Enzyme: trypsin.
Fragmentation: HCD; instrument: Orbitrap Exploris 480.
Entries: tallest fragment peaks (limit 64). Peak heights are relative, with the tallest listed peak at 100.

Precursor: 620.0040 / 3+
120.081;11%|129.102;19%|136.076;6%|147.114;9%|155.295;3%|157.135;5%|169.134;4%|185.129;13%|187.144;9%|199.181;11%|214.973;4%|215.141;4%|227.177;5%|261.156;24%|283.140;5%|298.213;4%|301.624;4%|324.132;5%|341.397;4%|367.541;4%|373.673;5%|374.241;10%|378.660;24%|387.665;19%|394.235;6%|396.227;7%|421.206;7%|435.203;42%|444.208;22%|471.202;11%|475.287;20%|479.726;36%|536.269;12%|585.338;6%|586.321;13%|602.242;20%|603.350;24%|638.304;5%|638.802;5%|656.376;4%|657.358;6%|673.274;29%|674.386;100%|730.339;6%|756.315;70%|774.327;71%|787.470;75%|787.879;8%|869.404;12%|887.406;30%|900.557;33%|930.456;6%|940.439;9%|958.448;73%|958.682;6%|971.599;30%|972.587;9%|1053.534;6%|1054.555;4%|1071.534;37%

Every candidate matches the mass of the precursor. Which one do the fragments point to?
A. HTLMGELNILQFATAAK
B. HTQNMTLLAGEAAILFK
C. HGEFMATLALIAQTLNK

Which one? C, HGEFMATLALIAQTLNK. Ion matches (b and y): 1 for A, 1 for B and 23 for C.

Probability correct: 99%
Ions assigned: y(1) +K = 147.114, y(2) +N = 261.156, y(3) +L = 374.241, y(4) +T = 475.287, y(5) +Q = 603.350, y(6) +A = 674.386, y(7) +I = 787.470, y(7)²⁺ = 394.235, y(8) +L = 900.557, y(9) +A = 971.599, b(3) +HGE = 324.132, b(4) +F = 471.202, b(5) +M = 602.242, b(5)²⁺ = 301.624, b(6) +A = 673.274, b(7) +T = 774.327, b(7)²⁺ = 387.665, b(8) +L = 887.406, b(8)²⁺ = 444.208, b(9) +A = 958.448, b(9)²⁺ = 479.726, b(10) +L = 1071.534, b(10)²⁺ = 536.269, y(1)-H2O = 129.102, y(5)-H2O = 585.338, y(5)-NH3 = 586.321, y(6)-H2O = 656.376, y(6)-NH3 = 657.358, b(7)-H2O = 756.315, b(7)-H2O²⁺ = 378.660, b(8)-H2O = 869.404, b(8)-H2O²⁺ = 435.203, b(9)-H2O = 940.439, b(10)-H2O = 1053.534, a(9) = 930.456, internal-LA-CO = 157.135, internal-LA = 185.129, internal-TL-CO = 187.144, internal-LI-CO = 199.181, internal-TL = 215.141, internal-LI = 227.177, internal-LAL = 298.213, imm F = 120.081